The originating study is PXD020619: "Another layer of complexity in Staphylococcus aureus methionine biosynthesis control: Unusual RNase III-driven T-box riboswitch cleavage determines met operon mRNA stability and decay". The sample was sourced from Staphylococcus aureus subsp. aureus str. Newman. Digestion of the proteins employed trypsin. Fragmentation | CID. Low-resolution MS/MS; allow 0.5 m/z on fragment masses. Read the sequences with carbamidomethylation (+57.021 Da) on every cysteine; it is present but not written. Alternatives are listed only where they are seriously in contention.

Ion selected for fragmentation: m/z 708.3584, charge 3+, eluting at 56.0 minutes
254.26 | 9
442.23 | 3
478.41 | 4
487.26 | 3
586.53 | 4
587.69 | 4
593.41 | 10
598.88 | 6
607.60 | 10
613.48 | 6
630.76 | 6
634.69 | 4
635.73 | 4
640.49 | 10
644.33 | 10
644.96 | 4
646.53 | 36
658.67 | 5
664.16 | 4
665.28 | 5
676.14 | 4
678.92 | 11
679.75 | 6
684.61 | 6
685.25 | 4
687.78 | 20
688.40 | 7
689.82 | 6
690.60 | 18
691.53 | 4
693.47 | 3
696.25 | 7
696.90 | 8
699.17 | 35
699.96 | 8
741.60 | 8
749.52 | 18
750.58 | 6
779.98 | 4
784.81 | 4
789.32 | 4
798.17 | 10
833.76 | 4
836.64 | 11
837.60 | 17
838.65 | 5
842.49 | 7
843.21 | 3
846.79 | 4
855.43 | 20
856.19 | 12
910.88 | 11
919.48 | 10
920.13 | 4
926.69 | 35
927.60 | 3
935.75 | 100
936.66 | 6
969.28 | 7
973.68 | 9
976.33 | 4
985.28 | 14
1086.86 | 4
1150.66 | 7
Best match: ADVQDLNHGTVHSPSPVDVK(+8.01) (almost certain, 99%)
Modified residues: a heavy SILAC label on K20; Monoisotopic mass: 2122.0534 Da; Error: -0.0 ppm; Bond coverage: 13 of 19; Taxon: Staphylococcus aureus; Stretches of unproven order: A1-D2, H8-G9, T10-V11, P14-S15, P16-D18
What each peak is:
254.26,y2
587.69,y11++
644.33,b12++
646.53,y18+++
678.92,b13-H2O++ or y19-H2O+++
684.61,y13++
687.78,b13++
741.60,y14++
749.52,y7
750.58,y7 13C
779.98,b15++
798.17,y15++
836.64,y8
855.43,y16++
919.48,y17++
926.69,b18-H2O++
935.75,b18++
969.28,y18++
973.68,y9
985.28,b19++
1150.66,b11